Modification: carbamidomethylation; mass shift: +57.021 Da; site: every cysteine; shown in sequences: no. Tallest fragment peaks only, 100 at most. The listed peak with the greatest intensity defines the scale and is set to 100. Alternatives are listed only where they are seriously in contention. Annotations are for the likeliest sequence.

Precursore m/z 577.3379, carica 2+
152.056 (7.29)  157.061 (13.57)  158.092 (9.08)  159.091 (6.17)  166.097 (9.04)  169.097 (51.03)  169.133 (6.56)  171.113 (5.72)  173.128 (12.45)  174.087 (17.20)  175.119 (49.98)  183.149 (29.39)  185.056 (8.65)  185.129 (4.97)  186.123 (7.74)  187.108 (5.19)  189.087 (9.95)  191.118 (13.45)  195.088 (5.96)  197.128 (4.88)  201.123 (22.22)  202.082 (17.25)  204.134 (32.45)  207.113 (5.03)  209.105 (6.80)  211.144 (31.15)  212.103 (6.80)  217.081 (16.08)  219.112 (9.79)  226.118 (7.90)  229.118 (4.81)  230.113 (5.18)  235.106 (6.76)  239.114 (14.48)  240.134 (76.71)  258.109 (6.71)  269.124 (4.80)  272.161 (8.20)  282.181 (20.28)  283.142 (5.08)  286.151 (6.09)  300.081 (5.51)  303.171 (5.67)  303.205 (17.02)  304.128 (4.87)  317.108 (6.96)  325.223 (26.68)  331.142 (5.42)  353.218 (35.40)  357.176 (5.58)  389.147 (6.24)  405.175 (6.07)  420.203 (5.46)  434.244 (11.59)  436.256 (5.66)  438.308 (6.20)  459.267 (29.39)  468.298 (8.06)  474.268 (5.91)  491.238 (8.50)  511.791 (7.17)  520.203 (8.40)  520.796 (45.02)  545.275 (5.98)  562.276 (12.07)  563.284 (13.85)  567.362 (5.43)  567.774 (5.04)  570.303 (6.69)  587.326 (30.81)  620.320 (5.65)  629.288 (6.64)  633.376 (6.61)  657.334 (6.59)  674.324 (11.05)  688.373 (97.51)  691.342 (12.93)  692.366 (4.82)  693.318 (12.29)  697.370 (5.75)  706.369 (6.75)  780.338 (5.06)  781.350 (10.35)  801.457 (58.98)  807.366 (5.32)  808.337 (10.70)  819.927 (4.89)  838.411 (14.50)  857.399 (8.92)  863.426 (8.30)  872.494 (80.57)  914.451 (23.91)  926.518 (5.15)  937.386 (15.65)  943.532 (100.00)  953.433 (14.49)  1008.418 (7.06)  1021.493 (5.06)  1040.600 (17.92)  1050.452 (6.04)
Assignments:
175.119 y1 +R
459.267 y4 +GVQ
587.326 y5 +Q
688.373 y6 +T
801.457 y7 +L
872.494 y8 +A
943.532 y9 +A
520.796 y10²⁺ +P
211.144 b2 +LP
282.181 b3 +A
353.218 b4 +A
158.092 y1-NH3
286.151 y2-NH3
570.303 y5-NH3
511.791 y10-H2O²⁺
183.149 a2
325.223 a4
169.097 int. PA
185.129 int. AL
212.103 int. TQ-H2O
230.113 int. TQ
240.134 int. PAA
Leading candidate: LPAALTQGVQR (high, 99%)
Formula: C50H88N16O15
Monoisotopic mass: 1152.6615 Da
Mass error: -0.2 ppm
Matched intensity: 53%
Bonds covered: 8 of 10
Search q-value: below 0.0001
Protein's organism: Ruegeria pomeroyi
Residues the ladder does not order: G8-Q10
Likely co-fragmented peptide: NSDFQEMVGK (2+), giving b2 202.082, y2 204.134, y3 303.205, b3 317.108, y4 434.244, y5 563.284, y6 691.342, y7 838.411, y8 953.433

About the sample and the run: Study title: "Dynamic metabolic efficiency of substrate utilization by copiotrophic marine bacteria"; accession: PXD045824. The study covers Alteromonas macleodii and Ruegeria pomeroyi DSS-3. Experimental condition: strain: DSS-3; material: cells; medium: glucose + acetate. Cleaved with trypsin. Instrument of acquisition: Orbitrap Fusion.